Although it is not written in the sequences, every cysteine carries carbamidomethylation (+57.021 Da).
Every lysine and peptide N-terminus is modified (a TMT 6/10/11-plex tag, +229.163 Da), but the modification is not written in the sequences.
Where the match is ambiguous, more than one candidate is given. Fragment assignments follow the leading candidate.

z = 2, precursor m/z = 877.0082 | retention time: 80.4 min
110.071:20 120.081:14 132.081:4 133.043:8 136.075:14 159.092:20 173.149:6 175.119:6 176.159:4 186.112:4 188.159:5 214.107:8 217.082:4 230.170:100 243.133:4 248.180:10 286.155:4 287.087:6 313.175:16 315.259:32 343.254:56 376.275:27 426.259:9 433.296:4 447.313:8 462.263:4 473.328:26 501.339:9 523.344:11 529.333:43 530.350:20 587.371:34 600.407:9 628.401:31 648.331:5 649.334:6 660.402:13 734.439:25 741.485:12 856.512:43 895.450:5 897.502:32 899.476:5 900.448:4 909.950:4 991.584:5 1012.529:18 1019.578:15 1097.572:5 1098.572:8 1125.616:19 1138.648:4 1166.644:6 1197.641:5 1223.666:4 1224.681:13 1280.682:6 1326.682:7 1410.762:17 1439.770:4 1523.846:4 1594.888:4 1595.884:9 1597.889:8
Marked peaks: 376.28 y1, 473.33 y2, 530.35 y3, 587.37 y4, 734.44 y5, 897.50 y6, 1012.53 y7, 1125.62 y8, 1224.68 y9, 1410.76 y10, 343.25 b1, 529.33 b2, 628.40 b3, 741.49 b4, 856.51 b5, 1019.58 b6, 1166.64 b7, 1223.67 b8, 1280.68 b9, 315.26 a1, 501.34 a2, 600.41 a3, 991.58 a6, 1138.65 a7, 286.16 internal-WV, 120.08 immonium F, 136.08 immonium Y, 159.09 immonium W, 230.17 intact tag
Proposed peptide: IWVLDYFGGPK
Assignment confidence: near certain, 99%
Modifications: only the fixed ones
Theoretical neutral mass: 1752.0016 Da
Backbone bonds with an ion: 10 of 10
From protein: Protein CREG1 (Creg1, O88668)
Neutral mass: 1752.002 Da
Order taken from the database: none

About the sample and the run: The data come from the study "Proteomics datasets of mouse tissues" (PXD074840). Source species: Mus musculus. enzyme=trypsin. The instrument was Orbitrap Exploris 240, and the fragmentation method was HCD.